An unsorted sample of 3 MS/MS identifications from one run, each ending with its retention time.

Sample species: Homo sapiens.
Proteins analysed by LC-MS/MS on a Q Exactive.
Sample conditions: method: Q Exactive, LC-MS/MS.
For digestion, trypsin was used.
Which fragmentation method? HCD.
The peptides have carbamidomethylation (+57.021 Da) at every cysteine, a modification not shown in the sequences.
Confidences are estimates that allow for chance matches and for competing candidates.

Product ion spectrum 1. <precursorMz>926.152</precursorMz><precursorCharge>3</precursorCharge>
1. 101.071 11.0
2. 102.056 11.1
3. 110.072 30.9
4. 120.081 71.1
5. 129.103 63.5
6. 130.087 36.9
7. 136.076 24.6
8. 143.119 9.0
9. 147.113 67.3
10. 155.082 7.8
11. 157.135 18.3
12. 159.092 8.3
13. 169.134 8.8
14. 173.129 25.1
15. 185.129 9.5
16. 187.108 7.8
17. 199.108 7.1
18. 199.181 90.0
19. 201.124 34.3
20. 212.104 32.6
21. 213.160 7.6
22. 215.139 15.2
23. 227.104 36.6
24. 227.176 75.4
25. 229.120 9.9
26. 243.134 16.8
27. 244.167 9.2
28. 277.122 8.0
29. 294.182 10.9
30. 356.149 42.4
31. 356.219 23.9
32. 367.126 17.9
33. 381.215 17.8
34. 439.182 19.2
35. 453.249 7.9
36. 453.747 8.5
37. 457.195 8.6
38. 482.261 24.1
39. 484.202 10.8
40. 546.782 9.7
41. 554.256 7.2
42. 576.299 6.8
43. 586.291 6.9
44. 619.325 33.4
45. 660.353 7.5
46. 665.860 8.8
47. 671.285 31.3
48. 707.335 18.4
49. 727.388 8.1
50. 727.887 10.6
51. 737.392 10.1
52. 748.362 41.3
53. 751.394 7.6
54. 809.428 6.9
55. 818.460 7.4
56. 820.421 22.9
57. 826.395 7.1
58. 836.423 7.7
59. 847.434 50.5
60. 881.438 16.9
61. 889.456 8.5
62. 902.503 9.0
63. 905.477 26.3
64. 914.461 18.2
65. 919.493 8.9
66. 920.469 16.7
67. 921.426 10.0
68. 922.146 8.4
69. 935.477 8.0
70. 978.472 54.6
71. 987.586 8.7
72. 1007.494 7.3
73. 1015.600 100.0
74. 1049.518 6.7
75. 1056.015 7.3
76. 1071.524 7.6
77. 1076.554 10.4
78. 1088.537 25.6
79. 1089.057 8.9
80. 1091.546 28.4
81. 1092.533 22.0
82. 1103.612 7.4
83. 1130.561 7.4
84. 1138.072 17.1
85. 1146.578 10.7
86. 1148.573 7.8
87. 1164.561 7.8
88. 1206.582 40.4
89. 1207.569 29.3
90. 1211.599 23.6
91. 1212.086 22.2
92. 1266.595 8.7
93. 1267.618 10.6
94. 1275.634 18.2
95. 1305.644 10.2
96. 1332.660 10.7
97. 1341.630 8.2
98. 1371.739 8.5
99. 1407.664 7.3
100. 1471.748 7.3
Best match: ILEFVGRSLPEETVDLMVEHTSFK 0.99
Matched peaks: y1 = 147.113, y2 = 294.182, y3 = 381.215, y4 = 482.261, y5 = 619.325, y6 = 748.362, y7 = 847.434, y8 = 978.472, y9 = 1091.546, y10 = 1206.582, y11 = 1305.644, y22 2+ = 1275.634, b2 = 227.176, b3 = 356.219, b8 = 902.503, b9 = 1015.600, y1-H2O = 129.103, y1-NH3 = 130.087, b13-H2O 2+ = 727.388, b13-NH3 2+ = 727.887, a2 = 199.181, precursor-NH3 3+ = 920.469, int(SL-CO) = 173.129, int(PE-CO) = 199.108, int(SL) = 201.124, int(LE-CO) = 215.139, int(PE) = 227.104, int(DL) = 229.120, int(LE) = 243.134, int(PEE) = 356.149, int(PEET) = 457.195, int(PEETVD) = 671.285, Imm-E = 102.056, Imm-H = 110.072, Imm-F = 120.081
tR = 205.8 min

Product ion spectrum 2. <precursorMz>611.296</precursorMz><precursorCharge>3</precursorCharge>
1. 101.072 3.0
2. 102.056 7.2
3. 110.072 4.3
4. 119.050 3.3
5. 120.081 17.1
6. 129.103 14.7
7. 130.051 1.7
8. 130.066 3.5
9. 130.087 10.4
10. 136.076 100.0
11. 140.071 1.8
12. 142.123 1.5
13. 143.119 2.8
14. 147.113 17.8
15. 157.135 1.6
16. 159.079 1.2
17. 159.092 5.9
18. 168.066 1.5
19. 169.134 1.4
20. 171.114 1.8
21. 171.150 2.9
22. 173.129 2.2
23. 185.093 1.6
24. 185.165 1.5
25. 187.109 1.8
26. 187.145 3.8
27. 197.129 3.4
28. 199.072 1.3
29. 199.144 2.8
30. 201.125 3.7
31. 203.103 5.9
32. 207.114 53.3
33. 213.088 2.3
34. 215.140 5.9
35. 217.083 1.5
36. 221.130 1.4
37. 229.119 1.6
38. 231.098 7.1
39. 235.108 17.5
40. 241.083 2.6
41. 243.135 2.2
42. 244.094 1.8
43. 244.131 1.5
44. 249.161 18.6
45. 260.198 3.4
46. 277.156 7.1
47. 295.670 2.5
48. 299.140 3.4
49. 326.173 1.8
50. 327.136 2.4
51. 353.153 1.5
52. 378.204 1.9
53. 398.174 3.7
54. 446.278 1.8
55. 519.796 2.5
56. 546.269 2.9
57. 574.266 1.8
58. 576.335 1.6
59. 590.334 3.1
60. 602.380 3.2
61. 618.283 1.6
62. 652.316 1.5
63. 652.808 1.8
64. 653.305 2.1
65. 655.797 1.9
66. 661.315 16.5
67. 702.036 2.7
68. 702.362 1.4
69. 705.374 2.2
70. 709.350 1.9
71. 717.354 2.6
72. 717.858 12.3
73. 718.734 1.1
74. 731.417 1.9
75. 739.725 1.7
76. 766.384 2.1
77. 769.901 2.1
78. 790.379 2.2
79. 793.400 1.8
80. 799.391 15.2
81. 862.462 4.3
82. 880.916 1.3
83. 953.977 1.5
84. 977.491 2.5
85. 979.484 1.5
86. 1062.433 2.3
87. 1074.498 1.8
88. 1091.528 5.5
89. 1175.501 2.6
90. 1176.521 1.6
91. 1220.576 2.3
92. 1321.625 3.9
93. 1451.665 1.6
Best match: AYYLTENDMERWIK 0.99
Matched peaks: y1 = 147.113, y2 = 260.198, y3 = 446.278, y4 = 602.380, y5 = 731.417, y6 = 862.462, y7 = 977.491, y8 = 1091.528, y8 2+ = 546.269, y9 = 1220.576, y10 = 1321.625, y10 2+ = 661.315, y11 2+ = 717.858, y12 2+ = 799.391, y13 2+ = 880.916, b2 = 235.108, b3 = 398.174, y1-H2O = 129.103, y1-NH3 = 130.087, y8-NH3 = 1074.498, y10-H2O 2+ = 652.316, y10-NH3 2+ = 652.808, y11-NH3 2+ = 709.350, y12-H2O 2+ = 790.379, a2 = 207.114, int(LT-CO) = 187.145, int(LT-H2O) = 197.129, int(TE-CO) = 203.103, int(TE-H2O) = 213.088, int(LT) = 215.140, int(TE) = 231.098, int(EN) = 244.094, int(YL-CO) = 249.161, int(YL) = 277.156, int(YY-CO) = 299.140, int(YY) = 327.136, int(YLT) = 378.204, Imm-E = 102.056, Imm-Y = 136.076, Imm-W = 159.092, y10-NH3 2+ M+1 = 653.305
tR = 138.1 min

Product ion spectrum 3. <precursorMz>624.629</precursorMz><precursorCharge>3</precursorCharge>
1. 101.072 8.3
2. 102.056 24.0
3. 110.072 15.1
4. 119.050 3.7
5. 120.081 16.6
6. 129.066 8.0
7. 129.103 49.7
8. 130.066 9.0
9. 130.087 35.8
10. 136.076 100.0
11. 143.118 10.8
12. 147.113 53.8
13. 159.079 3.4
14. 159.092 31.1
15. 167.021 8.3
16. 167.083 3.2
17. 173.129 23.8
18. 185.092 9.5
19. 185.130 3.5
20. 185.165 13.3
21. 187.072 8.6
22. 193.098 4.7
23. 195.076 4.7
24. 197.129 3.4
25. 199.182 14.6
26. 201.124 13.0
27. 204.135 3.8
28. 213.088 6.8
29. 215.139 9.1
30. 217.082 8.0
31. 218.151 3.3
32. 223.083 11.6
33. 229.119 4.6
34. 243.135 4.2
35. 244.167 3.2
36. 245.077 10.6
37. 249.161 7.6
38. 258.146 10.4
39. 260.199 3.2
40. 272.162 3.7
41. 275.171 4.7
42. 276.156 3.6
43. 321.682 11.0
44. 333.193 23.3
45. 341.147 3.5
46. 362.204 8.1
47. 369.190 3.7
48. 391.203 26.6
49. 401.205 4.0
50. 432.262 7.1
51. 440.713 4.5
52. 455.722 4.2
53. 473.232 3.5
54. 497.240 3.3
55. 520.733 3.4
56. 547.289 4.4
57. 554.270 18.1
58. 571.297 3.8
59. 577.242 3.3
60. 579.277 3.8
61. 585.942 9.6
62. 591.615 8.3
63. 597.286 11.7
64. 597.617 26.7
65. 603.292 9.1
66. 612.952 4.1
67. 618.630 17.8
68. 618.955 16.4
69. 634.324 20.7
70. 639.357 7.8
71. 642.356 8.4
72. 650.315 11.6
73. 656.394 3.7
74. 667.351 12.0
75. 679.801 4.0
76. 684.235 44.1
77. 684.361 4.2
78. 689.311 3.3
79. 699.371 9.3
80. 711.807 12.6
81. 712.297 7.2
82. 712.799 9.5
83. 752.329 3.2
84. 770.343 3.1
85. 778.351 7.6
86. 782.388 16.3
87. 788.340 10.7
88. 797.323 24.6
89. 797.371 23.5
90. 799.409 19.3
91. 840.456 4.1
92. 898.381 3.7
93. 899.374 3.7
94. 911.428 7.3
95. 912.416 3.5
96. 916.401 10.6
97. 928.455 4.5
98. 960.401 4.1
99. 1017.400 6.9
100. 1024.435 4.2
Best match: QTRQGLDEM(+15.99)YSDVWK 0.99
Matched peaks: y1 = 147.113, y2 = 333.193, y3 = 432.262, y4 = 547.289, y5 = 634.324, y11 2+ = 679.801, b5 = 571.297, b7 = 799.409, b8 = 928.455, b13 2+ = 770.343, y1-H2O = 129.103, y1-NH3 = 130.087, b2-NH3 = 213.088, b3-NH3 = 369.190, b5-NH3 = 554.270, b6-NH3 = 667.351, b7-NH3 = 782.388, b7-H2O 2+ = 391.203, b8-NH3 = 911.428, b8-H2O 2+ = 455.722, b12-H2O 2+ = 711.807, b12-NH3 2+ = 712.297, a1 = 101.072, precursor-CH4SO 3+ = 603.292, precursor-NH3 3+ = 618.955, int(LD-CO) = 201.124, int(DE-CO) = 217.082, int(LD) = 229.119, int(DE) = 245.077, Imm-E = 102.056, Imm-Y = 136.076, Imm-W = 159.092, b12-NH3 2+ M+1 = 712.799
tR = 90.4 min